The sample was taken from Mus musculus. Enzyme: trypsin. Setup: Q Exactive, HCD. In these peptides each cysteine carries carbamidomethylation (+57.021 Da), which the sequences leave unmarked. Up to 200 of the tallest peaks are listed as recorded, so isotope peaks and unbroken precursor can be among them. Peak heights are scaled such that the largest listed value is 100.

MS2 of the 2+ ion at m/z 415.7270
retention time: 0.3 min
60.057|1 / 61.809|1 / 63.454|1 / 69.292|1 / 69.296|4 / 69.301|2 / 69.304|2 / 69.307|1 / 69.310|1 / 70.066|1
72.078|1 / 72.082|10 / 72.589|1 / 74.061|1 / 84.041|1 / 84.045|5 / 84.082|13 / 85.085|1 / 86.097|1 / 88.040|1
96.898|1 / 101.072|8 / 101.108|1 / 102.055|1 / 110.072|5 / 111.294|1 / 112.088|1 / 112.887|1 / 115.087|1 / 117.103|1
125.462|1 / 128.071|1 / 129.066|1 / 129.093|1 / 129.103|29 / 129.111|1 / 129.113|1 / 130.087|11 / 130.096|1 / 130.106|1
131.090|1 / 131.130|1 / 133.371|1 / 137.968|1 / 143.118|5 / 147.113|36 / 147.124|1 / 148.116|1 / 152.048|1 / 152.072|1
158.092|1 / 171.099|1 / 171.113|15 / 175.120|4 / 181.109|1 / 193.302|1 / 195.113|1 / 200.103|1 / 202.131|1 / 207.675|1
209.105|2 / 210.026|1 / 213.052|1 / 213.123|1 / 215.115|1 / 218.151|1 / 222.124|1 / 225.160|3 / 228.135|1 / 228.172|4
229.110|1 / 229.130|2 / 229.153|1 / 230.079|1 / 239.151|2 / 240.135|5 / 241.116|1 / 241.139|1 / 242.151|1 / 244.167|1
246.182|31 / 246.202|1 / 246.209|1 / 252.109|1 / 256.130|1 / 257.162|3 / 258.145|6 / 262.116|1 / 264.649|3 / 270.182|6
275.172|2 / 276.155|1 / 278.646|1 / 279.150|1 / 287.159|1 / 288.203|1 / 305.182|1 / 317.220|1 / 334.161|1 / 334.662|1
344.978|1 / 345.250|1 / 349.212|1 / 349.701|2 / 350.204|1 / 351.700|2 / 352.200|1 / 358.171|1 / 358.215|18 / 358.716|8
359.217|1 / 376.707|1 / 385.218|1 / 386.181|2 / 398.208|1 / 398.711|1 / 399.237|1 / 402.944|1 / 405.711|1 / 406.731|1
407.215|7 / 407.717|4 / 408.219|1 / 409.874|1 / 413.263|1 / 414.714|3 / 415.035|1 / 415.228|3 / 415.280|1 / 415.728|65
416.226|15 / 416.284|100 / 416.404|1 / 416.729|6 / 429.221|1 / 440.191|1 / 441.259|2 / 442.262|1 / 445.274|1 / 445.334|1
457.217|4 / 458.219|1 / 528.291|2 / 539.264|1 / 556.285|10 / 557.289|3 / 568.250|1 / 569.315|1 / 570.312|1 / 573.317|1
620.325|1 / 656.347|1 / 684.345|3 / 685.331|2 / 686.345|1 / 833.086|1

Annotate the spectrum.
p++: 415.728
y1+: 147.113
y1-H2O+: 129.103
y6++: 358.215
p++ M+1: 416.226
imm(K-NH3): 84.082
y1-NH3+: 130.087
b5+: 556.285
imm(V): 72.082
y6++ M+1: 358.716
imm(Q): 101.072
p-NH3++: 407.215
p++ M+2: 416.729
y2-NH3+: 258.145
imm(Q-NH3): 84.045
p-NH3++ M+1: 407.717
b4+: 457.217
b6+: 684.345
y2-H2O+: 257.162
b5+ M+1: 557.289
y6-NH3++: 349.701
y2+: 275.172
a5+: 528.291
internal NRAV: 441.259
b3+: 386.181
b5++: 278.646
imm(K): 101.108
a1+: 88.040
y1+ M+1: 148.116
imm(R): 129.113
a4+: 429.221
y1-NH3+ M+1: 131.090
b5-NH3+: 539.264
p-NH3++ M+2: 408.219
a6+: 656.347
b4++: 229.110
imm(R-NH3): 112.088
internal NRAV M+1: 442.262
imm(K-NH3) M+1: 85.085
b2+: 230.079
b4+ M+1: 458.219
y4+: 445.274
b2-NH3+: 213.052
b4-NH3+: 440.191
y6-NH3++ M+1: 350.204
b6-NH3++: 334.161
b5++ M+1: 279.150
y6++ M+2: 359.217

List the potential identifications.
* DNRAVQK 0.90